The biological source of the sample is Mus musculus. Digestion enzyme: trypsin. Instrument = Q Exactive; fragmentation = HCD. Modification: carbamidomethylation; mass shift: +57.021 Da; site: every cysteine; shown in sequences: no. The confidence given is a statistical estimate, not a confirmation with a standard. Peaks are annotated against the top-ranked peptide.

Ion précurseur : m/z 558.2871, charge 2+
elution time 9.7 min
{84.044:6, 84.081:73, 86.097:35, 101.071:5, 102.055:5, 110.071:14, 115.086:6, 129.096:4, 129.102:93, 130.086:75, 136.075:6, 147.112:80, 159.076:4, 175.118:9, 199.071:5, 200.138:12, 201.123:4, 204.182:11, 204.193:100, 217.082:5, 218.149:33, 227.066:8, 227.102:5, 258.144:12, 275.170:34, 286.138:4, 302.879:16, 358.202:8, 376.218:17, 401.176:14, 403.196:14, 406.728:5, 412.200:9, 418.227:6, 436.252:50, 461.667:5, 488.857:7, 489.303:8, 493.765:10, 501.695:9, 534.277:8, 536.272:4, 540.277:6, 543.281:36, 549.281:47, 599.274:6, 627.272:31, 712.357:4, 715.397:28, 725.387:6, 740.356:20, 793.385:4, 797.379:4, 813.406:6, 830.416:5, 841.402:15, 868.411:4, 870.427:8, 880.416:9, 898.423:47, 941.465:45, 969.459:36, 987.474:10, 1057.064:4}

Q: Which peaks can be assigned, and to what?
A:
129.102 y1-H2O
147.112 y1
130.086 y1-NH3
84.081 Imm-K-NH3
436.252 y8^2+
549.281 precursor-H2O^2+
898.423 b8
941.465 a9
969.459 b9
86.097 Imm-L/I
275.170 y3
218.149 y2
627.272 b5
715.397 y7
740.356 b6
376.218 y4
841.402 b7
401.176 b3
258.144 y3-NH3
200.138 y2-H2O
493.765 y9^2+
412.200 b7-H2O^2+
880.416 b8-H2O
227.066 b2-H2O
489.303 y5
870.427 a8
358.202 y7^2+
813.406 a7
599.274 a5
84.044 Imm-E-H2O
102.055 a1
217.082 a2
227.102 int(PE)
159.076 int(TG)
712.357 a6
201.123 y2-NH3

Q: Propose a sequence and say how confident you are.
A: [+42.0106]-SDRPELTGAK
How sure: 0.90

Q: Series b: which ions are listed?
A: b3, b5, b6, b7, b8 and b9.

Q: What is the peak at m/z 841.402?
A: The peak at m/z 841.402 is the ion b7, which here means the first 7 residues (SDRPELT), charge 1+.

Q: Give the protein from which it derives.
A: Electron transfer flavoprotein subunit alpha, mitochondrial (Etfa, Q99LC5), residues 207 to 216.